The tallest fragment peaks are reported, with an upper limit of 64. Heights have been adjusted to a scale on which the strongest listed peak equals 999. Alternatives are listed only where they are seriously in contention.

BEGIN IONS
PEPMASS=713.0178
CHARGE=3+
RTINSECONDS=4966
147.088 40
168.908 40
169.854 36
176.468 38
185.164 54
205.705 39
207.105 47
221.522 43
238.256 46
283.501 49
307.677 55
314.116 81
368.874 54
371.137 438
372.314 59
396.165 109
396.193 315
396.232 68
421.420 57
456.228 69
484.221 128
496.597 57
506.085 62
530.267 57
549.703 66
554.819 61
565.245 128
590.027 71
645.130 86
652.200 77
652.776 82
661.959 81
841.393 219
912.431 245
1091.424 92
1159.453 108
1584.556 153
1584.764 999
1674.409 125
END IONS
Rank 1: C(pyrocam)AVGLIVGTGTNVAYIEDSSK (tentative, 40%)
Measured neutral mass: 2136.032 Da
Identified fragments: [(371.137, "b(4)"), (912.431, "y(8)"), (841.393, "y(7)"), (565.245, "y(5)"), (484.221, "b(5)"), (314.116, "b(3)"), (456.228, "a(5)")]

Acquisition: Sample source (organism): Schistosoma mansoni. Enzymatic digestion was performed using trypsin. Instrument: Q Exactive HF.